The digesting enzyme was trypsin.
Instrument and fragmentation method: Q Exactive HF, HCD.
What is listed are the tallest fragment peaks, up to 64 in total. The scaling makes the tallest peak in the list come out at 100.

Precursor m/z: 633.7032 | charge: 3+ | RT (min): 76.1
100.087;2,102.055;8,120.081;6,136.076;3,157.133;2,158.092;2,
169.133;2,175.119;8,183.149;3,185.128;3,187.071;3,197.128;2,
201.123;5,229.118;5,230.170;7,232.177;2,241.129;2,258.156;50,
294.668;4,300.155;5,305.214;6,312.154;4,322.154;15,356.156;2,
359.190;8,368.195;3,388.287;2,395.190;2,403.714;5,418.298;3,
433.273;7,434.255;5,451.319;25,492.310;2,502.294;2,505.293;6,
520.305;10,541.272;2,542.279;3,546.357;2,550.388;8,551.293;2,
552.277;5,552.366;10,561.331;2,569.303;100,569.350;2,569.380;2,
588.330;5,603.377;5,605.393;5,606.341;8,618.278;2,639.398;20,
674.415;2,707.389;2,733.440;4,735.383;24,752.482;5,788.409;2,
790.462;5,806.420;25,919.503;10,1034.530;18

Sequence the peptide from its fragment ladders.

The precursor at m/z 633.7032 with charge 3+ has a neutral mass of 1898.088 Da.

Series: y; read from: C-terminus; start: water plus a proton (19.018):
y1 451.319: +432.301 = K(+304.21)
y2 552.366: +101.047 = T
y3 639.398: +87.032 = S
y4 752.482: +113.084 = L/I
End of the y ladder to MH+: 1146.61 = an unassigned stretch

The b ions, taken from the N-terminus, build up from a proton (1.007):
b1 434.255: +433.248 = E with the terminal +304.21
b2 505.293: +71.038 = A
b3 606.341: +101.048 = T
b4 735.383: +129.042 = E
b5 806.420: +71.037 = A
b6 919.503: +113.083 = L/I
b7 1034.530: +115.027 = D

Between the cleavages of b 1034.530 and y 752.482, by the precursor mass: 113.09 = L/I

Match = [TMTpro]-EATEALDLLSTK[TMTpro], mass (calc.) = 1898.086 Da. Telling L from I takes more than these masses.

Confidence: near certain, 99%
Ions assigned:
- imm E, 102.055
- int ALD, 300.155
- whole tag, 305.214
- b1, 434.255
- y1, 451.319
- b2, 505.293
- y2, 552.366
- b3-18, 588.330
- b3, 606.341
- y3, 639.398
- a4, 707.389
- b4, 735.383
- y4, 752.482
- b5-18, 788.409
- b5, 806.420
- b6, 919.503
- b7, 1034.530